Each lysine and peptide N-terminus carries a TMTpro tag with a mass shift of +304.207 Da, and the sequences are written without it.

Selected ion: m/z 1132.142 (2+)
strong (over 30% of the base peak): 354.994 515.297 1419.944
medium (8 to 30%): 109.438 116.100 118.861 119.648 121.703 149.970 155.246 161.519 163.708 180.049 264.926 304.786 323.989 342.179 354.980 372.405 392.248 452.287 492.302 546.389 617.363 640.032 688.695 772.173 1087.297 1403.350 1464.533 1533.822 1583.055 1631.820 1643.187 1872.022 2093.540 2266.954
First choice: SPQLLIYAATSLADGVPSR
Probability correct: 60%
Alternative assignments: -
Ions assigned:
342.179 y3-NH3
392.248 b1
452.287 int(PQLL)
515.297 y5
617.363 b3
1533.822 y15
1872.022 y18

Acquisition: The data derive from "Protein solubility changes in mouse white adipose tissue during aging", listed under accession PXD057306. Species: Mus musculus. Experimental condition: run type: fraction series; material: white adipose tissue; fraction: basic pH reverse phase fraction 12. Protease for the digest: trypsin. The measurements used Q Exactive HF as the mass spectrometer and HCD for fragmentation.